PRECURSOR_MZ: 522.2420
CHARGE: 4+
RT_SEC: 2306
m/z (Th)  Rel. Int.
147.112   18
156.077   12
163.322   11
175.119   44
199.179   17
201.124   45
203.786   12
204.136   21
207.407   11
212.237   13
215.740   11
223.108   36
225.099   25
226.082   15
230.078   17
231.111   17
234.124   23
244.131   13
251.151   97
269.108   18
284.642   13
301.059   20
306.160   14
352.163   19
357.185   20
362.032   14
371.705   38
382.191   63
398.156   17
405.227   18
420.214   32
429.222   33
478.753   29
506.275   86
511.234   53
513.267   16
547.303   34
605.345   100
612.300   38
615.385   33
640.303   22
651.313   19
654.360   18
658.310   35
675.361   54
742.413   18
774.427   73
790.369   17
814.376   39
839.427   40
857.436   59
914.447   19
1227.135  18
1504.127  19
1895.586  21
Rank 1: LHMEFDQNDVDHVTVMR (confidence 99%)
Mods: none; Calculated monoisotopic mass: 2084.9408 Da; Mass error: -0.9 ppm; Explained intensity: 52%; Cleavages seen: 12 of 16; Precursor neutral mass: 2084.939 Da
Peak identities:
ion	m/z
y5	605.345
b2	251.151
y4	506.275
b3	382.191
y7	857.436
b4	511.234
internal-VT	201.124
y1	175.119
y7-H2O	839.427
y6²⁺	371.705
b5	658.310
y7²⁺	429.222
y7-H2O²⁺	420.214
y8²⁺	478.753
internal-VDH	352.163
internal-HM	269.108
y6	742.413
y3	405.227
internal-ND	230.078
y2	306.160

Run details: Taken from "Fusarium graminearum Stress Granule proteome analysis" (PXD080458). The sample originates from Fusarium graminearum. The sample: extract: stress granule-enriched fraction. The digestion used trypsin. Tandem mass spectra were obtained on Q Exactive.